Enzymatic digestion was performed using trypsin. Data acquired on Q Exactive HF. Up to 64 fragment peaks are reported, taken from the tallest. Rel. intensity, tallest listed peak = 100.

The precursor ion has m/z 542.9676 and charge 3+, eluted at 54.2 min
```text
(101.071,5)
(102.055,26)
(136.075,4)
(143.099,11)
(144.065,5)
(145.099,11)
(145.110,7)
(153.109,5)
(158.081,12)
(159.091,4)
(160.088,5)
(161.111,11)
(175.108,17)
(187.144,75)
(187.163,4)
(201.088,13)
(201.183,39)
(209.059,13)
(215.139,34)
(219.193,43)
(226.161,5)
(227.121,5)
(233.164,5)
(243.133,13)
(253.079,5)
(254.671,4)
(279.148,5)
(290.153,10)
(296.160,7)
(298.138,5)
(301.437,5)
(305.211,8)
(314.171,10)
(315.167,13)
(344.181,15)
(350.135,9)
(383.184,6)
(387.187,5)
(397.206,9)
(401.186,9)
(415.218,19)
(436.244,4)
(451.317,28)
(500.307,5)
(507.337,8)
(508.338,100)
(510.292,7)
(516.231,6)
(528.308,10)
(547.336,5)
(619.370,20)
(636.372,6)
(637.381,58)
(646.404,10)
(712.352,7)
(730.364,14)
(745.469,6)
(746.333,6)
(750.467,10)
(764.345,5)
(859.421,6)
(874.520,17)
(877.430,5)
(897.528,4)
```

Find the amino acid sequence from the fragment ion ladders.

Given a precursor m/z of 542.9676 and a charge of 3+, the neutral mass equals 1625.881 Da.

y series | from C-terminus | start H2O + H+ (19.018):
y1 451.317: +432.299 = K(+304.21)
y2 508.338: +57.021 = G
y3 637.381: +129.043 = E
y4 750.467: +113.086 = L/I
y5 897.528: +147.061 = F
From the last y ion up to MH+: 729.36 = an unassigned stretch

b ions: N-terminus first, starting mass one proton (1.007):
b2 215.139: +214.132 = possibly L/I + T (order not shown)
b3 344.181: +129.042 = E
b4 415.218: +71.037 = A
b5 528.308: +113.090 = L/I
b7 730.364: +202.056 = possibly D + S (order not shown)
b8 877.430: +147.066 = F

Sequence with mass gaps: <gap 214.132>EAL<gap 202.056>FLEGK[iTRAQ8plex]. L is written for L/I.

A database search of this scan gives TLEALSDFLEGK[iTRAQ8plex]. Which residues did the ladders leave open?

TL weighs 214.132, for the gap of 214.132.
SD weighs 202.059, for the gap of 202.056.
The peptide's calculated mass is 1625.882 Da.

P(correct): 0.99
Interpreted peaks: E immonium at 102.06, a2 at 187.14, internal EA at 201.09, b2 at 215.14, y1++ at 226.16, internal LE at 243.13, y2++ at 254.67, internal LEA-H2O at 296.16, intact tag at 305.21, internal LEA at 314.17, b3 at 344.18, internal SDF at 350.14, internal ALSD at 387.19, b4-H2O at 397.21, b4 at 415.22, y1 at 451.32, a5 at 500.31, y2 at 508.34, b5-H2O at 510.29, b5 at 528.31, y3-H2O at 619.37, y3 at 637.38, b7-H2O at 712.35, b7 at 730.36, y4 at 750.47, b8-H2O at 859.42, b8 at 877.43, y5 at 897.53